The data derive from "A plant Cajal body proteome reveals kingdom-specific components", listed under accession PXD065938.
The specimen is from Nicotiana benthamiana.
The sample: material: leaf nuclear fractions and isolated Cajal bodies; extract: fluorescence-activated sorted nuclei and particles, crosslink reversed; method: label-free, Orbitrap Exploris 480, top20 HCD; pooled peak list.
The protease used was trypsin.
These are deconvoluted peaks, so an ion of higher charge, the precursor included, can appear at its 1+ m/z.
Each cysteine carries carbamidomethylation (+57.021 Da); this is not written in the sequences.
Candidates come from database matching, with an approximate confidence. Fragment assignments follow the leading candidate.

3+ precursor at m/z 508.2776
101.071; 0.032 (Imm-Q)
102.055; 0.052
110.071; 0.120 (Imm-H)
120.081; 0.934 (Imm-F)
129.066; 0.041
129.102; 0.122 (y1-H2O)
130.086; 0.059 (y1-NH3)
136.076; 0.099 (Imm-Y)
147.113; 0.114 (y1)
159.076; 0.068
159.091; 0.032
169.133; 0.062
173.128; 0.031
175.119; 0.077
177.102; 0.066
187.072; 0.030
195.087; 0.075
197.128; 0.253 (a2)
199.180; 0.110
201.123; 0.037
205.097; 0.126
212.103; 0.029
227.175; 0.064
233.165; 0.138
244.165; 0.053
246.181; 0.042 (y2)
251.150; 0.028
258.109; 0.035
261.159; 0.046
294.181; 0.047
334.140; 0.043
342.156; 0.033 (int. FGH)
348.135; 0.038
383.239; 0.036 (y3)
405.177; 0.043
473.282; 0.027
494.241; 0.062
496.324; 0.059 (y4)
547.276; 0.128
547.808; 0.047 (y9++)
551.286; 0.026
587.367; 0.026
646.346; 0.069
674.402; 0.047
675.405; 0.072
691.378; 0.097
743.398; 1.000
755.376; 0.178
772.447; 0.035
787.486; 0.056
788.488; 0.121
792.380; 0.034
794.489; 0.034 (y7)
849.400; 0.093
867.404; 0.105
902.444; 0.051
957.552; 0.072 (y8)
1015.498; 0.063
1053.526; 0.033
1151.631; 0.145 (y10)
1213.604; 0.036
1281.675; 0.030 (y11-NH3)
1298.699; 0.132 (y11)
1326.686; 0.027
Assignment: (-17.03)-QIFGHYGQLLHVK
Match probability: 99%
Bonds covered: 9 of 12
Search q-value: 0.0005
Precursor neutral mass: 1521.811 Da
Order taken from the database: Q1-I2, G7-L9